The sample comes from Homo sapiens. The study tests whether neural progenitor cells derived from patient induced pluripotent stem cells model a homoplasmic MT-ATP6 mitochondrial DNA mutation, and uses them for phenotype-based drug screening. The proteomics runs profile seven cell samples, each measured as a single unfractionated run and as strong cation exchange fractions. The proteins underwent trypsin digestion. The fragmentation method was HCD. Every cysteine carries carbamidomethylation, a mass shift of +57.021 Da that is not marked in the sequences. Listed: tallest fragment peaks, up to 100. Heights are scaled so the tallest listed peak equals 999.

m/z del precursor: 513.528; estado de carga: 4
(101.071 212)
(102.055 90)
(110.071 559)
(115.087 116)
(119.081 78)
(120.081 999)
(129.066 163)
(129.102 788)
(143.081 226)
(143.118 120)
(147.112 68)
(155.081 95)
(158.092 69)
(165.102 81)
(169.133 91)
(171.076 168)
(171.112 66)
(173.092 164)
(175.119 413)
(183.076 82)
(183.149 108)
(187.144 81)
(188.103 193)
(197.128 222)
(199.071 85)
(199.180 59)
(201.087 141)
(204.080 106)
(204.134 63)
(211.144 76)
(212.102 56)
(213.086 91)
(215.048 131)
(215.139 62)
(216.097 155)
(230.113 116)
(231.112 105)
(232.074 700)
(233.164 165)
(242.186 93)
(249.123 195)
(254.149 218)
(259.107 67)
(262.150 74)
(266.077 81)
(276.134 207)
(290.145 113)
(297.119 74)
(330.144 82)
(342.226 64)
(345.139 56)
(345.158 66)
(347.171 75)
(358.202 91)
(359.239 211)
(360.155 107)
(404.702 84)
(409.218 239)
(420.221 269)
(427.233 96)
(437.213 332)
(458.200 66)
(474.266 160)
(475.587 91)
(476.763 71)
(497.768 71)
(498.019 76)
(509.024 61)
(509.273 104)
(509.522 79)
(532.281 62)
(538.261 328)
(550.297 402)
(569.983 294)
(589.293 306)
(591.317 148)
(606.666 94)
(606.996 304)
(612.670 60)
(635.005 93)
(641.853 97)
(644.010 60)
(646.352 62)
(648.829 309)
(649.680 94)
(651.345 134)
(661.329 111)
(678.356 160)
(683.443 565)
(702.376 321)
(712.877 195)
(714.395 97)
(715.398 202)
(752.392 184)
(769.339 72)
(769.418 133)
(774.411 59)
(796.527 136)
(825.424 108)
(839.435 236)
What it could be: {"NTQGILKDTQLHLDDAIR": 0.50, "NTQGILKDTQIHLDDALR": 0.50}
Leucine and isoleucine cannot be told apart here.
Peak annotations (first sequence): 101.071 -> Imm-Q; 110.071 -> Imm-H; 158.092 -> y1-NH3; 175.119 -> y1; 188.103 -> a2; 199.071 -> b2-NH3; 216.097 -> b2; 345.139 -> int(DTQ); 359.239 -> y3; 420.221 -> y7++; 474.266 -> y4; 475.587 -> y12+++; 476.763 -> y8++; 509.024 -> precursor-H2O++++; 509.273 -> precursor-NH3++++; 509.522 -> precursor-NH3++++ 13C; 532.281 -> y9-NH3++; 569.983 -> y15+++; 589.293 -> y5; 591.317 -> y10++; 612.670 -> y16+++; 646.352 -> y17+++; 648.829 -> y11++; 702.376 -> y6; 712.877 -> y12++; 769.418 -> y13++; 839.435 -> y7